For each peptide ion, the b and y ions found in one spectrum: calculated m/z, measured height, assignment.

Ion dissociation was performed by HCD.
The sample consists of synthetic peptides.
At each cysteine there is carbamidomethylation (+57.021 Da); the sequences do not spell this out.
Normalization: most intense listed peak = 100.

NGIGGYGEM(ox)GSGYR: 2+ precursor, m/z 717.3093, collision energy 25
172.072 26 b2
175.119 3 y1
285.156 49 b3
338.182 1 y2
342.177 7 b4
395.204 5 y3
399.199 1 b5
482.236 2 y4
518.214 3 y9++
539.257 7 y5
546.724 3 y10++
562.262 2 b6
575.235 16 y11++
631.777 19 y12++
660.288 10 y13++
686.293 8 y6
748.326 1 b8
815.335 5 y7
872.357 34 y8
895.361 1 b9
1035.420 12 y9
1039.415 1 b11
1092.442 20 y10
1149.463 100 y11
1262.547 3 y12

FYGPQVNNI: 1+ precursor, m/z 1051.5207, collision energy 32
246.145 23 y2
311.139 36 b2
360.188 12 y3
368.160 41 b3
459.256 14 y4
593.272 100 b5
684.367 74 y6
692.340 83 b6
741.389 53 y7
806.383 17 b7
920.426 9 b8

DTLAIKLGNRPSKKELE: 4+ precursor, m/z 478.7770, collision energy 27
148.060 8 y1
217.082 14 b2
261.145 1 y2
330.166 1 b3
401.203 2 b4
424.242 2 y11+++
466.940 7 y12+++
504.635 11 y13+++
528.314 57 y14+++
550.807 1 y9++
551.321 1 b15+++
566.009 100 y15+++
579.317 13 y10++
599.691 7 y16+++
635.859 17 y11++
699.907 10 y12++
756.449 2 y13++
791.967 2 y14++

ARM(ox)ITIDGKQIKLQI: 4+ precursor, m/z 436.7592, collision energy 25
132.102 12 y1
188.094 13 b3++
228.146 8 b2
244.636 2 b4++
260.160 5 y2
295.160 71 b5++
351.702 3 b6++
373.245 4 y3
375.181 34 b3
385.908 3 y10+++
409.215 3 b7++
435.792 2 y7++
464.303 27 y8++
488.265 37 b4
501.340 10 y4
521.816 79 y9++
538.312 5 b14+++
558.331 3 y14+++
565.803 4 b10++
578.358 100 y10++
589.313 36 b5
614.424 7 y5
622.345 8 b11++
628.882 38 y11++
685.424 3 y12++
702.397 3 b6
742.482 7 y6
927.599 3 y8
1042.625 3 y9

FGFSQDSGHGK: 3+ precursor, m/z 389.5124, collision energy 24
147.113 7 y1
171.100 2 y3++
199.611 2 y4++
204.134 21 y2
205.097 76 b2
243.127 20 y5++
300.640 5 y6++
341.193 11 y3
352.166 9 b3
364.670 13 y7++
398.215 21 y4
408.186 87 y8++
439.198 7 b4
481.720 53 y9++
485.247 52 y5
510.231 100 y10++
567.256 3 b5
600.274 78 y6
682.283 3 b6
728.332 24 y7
815.364 72 y8
826.337 1 b8